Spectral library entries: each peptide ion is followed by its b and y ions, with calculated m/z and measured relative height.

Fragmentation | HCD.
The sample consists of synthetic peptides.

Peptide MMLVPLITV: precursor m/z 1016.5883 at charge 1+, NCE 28
219.134 4 y2
263.088 37 b2
332.218 13 y3
376.172 73 b3
445.302 1 y4
475.241 18 b4
542.355 100 y5
572.294 5 b5
641.423 5 y6
685.378 11 b6
798.462 6 b7
899.509 3 b8

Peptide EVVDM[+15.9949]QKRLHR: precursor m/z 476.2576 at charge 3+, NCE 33
175.119 52 y1
312.178 11 y2
355.233 13 y5^2
492.780 42 y7^2
550.293 100 y8^2
599.827 95 y9^2
649.362 14 y10^2

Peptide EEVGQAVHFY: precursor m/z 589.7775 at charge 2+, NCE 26
182.081 5 y1
259.092 73 b2
329.150 10 y2
358.161 10 b3
382.690 6 y6^2
411.201 5 y7^2
415.182 2 b4
425.706 1 b8^2
460.735 33 y8^2
466.208 58 y3
499.241 1 b9^2
543.241 2 b5
565.277 25 y4
614.278 3 b6
636.314 75 y5
713.346 2 b7
764.373 15 y6
821.394 100 y7
850.405 2 b8
920.462 47 y8
997.474 1 b9
1049.505 1 y9

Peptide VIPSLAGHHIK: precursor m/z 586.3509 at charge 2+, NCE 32
147.113 3 y1
213.160 7 b2
260.197 3 y2
331.690 1 y6^2
388.227 3 b8^2
388.232 3 y7^2
397.256 4 y3
431.748 5 y8^2
480.275 100 y9^2
510.329 1 b5
534.315 2 y4
536.817 3 y10^2
581.366 1 b6
591.336 7 y5
662.373 10 y6
775.446 8 b8
775.457 8 y7
862.489 11 y8
912.505 1 b9
959.542 34 y9
1025.589 1 b10